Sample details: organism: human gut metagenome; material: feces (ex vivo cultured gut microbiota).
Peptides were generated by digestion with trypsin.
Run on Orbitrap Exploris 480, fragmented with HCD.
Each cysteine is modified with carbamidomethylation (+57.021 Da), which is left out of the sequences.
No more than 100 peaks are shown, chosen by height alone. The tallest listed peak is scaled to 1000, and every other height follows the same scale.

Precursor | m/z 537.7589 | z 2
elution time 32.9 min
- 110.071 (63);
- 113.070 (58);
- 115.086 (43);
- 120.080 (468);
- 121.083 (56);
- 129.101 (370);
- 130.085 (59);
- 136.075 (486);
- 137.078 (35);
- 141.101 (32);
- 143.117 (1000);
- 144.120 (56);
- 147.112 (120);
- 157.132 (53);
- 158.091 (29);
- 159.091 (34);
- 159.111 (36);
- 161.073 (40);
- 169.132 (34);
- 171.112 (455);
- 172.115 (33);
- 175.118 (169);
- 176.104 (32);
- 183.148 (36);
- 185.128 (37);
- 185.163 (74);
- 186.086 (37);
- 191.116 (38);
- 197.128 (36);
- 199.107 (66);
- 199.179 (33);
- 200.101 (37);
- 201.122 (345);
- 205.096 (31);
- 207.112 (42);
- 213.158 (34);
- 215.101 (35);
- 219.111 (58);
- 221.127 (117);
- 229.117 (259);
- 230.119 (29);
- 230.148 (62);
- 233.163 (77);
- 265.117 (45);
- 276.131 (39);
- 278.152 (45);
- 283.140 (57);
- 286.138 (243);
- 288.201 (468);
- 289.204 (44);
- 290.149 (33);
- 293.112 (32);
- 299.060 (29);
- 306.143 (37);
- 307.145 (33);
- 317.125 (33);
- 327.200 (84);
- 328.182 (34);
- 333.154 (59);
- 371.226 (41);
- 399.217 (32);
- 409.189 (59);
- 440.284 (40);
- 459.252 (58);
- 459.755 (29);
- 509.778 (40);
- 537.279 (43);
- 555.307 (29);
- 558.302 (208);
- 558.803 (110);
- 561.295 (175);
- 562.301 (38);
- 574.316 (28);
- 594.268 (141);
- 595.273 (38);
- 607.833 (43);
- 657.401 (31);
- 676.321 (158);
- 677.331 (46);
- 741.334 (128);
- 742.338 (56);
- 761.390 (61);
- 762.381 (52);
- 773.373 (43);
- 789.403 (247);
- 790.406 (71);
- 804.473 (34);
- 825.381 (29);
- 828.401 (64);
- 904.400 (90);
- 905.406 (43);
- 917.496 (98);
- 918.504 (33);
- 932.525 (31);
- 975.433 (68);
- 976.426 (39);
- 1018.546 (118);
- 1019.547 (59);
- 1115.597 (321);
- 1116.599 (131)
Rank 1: VAYFGQMMK, secure, 99%
Chemical formula: C49H75N11O12S2; Matched intensity: 40%; Measured neutral mass: 1073.503 Da; Order not shown by the fragments: G5-Q6
Marked peaks: 143.12 is a2; 136.08 is imm. Y; 120.08 is imm. F; 171.11 is b2; 129.10 is y1-H2O; 594.27 is y5; 741.33 is y6; 147.11 is y1; 904.40 is y7; 975.43 is y8; 409.19 is y3; 333.15 is internal FGQ; 130.09 is y1-NH3; 742.34 is y6 iso1; 144.12 is a2 iso1; 121.08 is imm. F iso1; 278.15 is y2; 905.41 is y7 iso1; 595.27 is y5 iso1; 137.08 is imm. Y iso1; 317.13 is internal GQM; 172.12 is b2 iso1
Likely also present: AVDIVPTKLDGTDLR, charge 3, m/z 538.30; its peaks: 175.12 is y1; 286.14 is b3; 288.20 is y2; 399.22 is b4; 561.30 is y5; 676.32 is y6; 789.40 is y7; 917.50 is y8; 1018.55 is y9; 1115.60 is y10